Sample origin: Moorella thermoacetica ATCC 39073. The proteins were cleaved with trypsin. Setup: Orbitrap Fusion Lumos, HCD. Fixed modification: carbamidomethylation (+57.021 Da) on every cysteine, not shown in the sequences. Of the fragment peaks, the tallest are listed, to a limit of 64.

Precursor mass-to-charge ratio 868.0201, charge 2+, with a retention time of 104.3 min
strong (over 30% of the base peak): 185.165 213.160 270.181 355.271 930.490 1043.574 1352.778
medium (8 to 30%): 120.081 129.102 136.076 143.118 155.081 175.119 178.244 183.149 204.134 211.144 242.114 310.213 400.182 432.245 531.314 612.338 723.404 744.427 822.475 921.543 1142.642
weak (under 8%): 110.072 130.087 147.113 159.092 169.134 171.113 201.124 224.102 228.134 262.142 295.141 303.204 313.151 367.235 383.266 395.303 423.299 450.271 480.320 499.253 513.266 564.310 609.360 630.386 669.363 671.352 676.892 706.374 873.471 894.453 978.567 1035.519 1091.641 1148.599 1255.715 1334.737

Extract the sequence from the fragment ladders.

The precursor ion at m/z 868.0201 carries charge 2+, so its neutral mass is 1734.026 Da.

Starting from water plus a proton (19.018), the y series reads from the C-terminus:
y1 147.113: +128.095 = K
y2 262.142: +115.029 = D
y4 432.245: +170.103 = a gap that could be A + V, or G + L/I
y5 531.314: +99.069 = V
y6 630.386: +99.072 = V
y7 744.427: +114.041 = N
y8 873.471: +129.044 = E
y9 930.490: +57.019 = G
y10 1043.574: +113.084 = L/I
y11 1142.642: +99.068 = V
y13 1352.778: +210.136 = a gap that could be L/I + P
From the end of the y ladder to the whole peptide (MH+): 382.25 = a gap, left open

Start at 1.007 (a proton) and follow the b series from the N-terminus:
b2 213.160: +212.153 = a gap that could be L/I + V
b3 270.181: +57.021 = G
b4 383.266: +113.085 = L/I
b5 480.320: +97.054 = P

Across the two ladders, b 480.320 to the complement of y 1142.642: 113.08 = L/I

From these steps alone: [212.153 Da]GLPLVLGENVV[170.103 Da]DK. Read L as L or I.

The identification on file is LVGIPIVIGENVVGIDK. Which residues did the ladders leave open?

212.153: LV, 212.152 by calculation
170.103: GI, 170.106 by calculation
Total: 1734.029 Da calculated, 1734.026 Da from the precursor.

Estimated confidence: secure, 99%
Peak annotations: 129.10 [y1-H2O] | 130.09 [y1-NH3] | 143.12 [internal GI-CO] | 147.11 [y1] | 171.11 [internal GI] | 183.15 [internal IP-CO] | 185.17 [a2] | 211.14 [internal IP] | 213.16 [b2] | 262.14 [y2] | 270.18 [b3] | 310.21 [internal PIV] | 355.27 [a4] | 367.24 [internal VGIP] | 383.27 [b4] | 400.18 [internal GENV] | 423.30 [internal IPIV] | 432.25 [y4] | 480.32 [b5] | 531.31 [y5] | 609.36 [internal PIVIGE] | 630.39 [y6] | 676.89 [y13++] | 744.43 [y7] | 873.47 [y8] | 930.49 [y9] | 1043.57 [y10] | 1142.64 [y11] | 1352.78 [y13]